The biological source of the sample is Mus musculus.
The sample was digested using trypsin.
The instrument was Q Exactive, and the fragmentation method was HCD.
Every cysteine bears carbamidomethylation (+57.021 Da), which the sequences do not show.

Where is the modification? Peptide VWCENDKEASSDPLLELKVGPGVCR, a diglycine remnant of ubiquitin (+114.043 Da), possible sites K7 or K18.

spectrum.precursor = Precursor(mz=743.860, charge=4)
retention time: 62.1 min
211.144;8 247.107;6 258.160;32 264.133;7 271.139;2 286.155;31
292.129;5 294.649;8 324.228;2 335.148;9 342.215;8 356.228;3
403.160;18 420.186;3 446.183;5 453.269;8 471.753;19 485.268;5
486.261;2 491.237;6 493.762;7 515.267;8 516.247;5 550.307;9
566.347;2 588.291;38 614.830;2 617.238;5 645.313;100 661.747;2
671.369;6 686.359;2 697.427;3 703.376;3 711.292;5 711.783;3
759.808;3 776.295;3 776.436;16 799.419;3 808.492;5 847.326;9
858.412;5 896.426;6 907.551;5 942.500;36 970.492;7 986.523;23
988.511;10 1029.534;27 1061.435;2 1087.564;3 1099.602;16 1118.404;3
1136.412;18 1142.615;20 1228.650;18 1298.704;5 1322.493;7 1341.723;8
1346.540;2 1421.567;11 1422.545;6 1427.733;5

The ions y13^2 at 776.436, y8 at 986.523 and y10 at 1228.650 fit K18 and not K7. The modification is located at K18, i.e. VWCENDKEASSDPLLELK(gg)VGPGVCR.

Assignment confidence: almost certain
Peak labels:
* 335.148 = y2
* 491.237 = y4
* 588.291 = y5
* 294.649 = y5^2
* 645.313 = y6
* 986.523 = y8
* 493.762 = y8^2
* 1099.602 = y9
* 550.307 = y9^2
* 1228.650 = y10
* 614.830 = y10^2
* 1341.723 = y11
* 671.369 = y11^2
* 776.436 = y13^2
* 896.426 = y23^3
* 286.155 = b2
* 446.183 = b3
* 1061.435 = b8
* 1421.567 = b12
* 711.292 = b12^2
* 759.808 = b13^2
* 258.160 = a2
* 211.144 = int PL
* 324.228 = int PLL
* 342.215 = int K(gg)V
* 356.228 = int LK(gg)
* 453.269 = int PLLE
* 485.268 = int ELK(gg)
* 808.492 = int PLLELK(gg)